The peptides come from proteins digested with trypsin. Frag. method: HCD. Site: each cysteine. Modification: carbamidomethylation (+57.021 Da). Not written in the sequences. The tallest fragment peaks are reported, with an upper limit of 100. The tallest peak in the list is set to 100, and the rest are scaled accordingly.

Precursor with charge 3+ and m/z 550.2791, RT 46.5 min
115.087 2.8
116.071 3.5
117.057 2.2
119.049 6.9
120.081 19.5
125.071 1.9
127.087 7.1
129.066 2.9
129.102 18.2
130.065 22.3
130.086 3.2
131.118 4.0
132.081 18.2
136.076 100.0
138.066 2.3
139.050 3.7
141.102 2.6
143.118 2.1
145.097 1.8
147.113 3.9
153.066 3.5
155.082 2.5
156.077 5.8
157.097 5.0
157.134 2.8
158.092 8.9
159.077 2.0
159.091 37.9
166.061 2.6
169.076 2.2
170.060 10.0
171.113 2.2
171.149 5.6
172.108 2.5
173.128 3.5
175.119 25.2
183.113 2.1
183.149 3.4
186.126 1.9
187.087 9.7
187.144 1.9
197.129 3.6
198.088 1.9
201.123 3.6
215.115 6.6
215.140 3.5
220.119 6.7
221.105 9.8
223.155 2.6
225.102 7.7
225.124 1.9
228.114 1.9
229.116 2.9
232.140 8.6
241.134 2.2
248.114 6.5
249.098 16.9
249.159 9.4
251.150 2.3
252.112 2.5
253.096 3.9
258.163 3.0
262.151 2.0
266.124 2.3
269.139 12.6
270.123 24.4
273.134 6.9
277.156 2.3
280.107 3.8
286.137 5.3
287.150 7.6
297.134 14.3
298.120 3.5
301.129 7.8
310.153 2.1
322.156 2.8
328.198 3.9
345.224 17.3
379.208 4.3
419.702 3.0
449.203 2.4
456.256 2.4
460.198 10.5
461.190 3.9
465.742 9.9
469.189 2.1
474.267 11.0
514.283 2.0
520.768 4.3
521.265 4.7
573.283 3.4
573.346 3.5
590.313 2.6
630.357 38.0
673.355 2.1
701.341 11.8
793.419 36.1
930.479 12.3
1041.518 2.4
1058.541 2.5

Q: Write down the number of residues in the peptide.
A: It contains 13 residues.

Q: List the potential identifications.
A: QWYLQHYGVEIGR
Estimated confidence: almost certain, 99%

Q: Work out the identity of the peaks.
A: 129.102 is int GV-28, 136.076 is Y immonium, 143.118 is int IG-28, 157.097 is int GV, 158.092 is y1-17, 159.091 is W immonium, 171.113 is int IG, 175.119 is y1, 201.123 is int VE-28, 215.115 is y2-17, 229.116 is int VE, 232.140 is y2, 249.159 is int YL-28, 266.124 is int QH, 273.134 is int HY-28, 277.156 is int YL, 286.137 is int GVE, 287.150 is a2, 297.134 is b2-18, 298.120 is b2-17, 301.129 is int HY, 328.198 is y3-17, 345.224 is y3, 379.208 is int LQH, 419.702 is b6-18^2, 449.203 is int YGVE, 456.256 is y4-18, 460.198 is b3-18, 465.742 is y8^2, 474.267 is y4, 520.768 is y9-18^2, 521.265 is y9-18^2 iso1, 573.283 is b4-18, 630.357 is y6, 701.341 is b5-18, 793.419 is y7, 930.479 is y8, 1041.518 is y9-17, 1058.541 is y9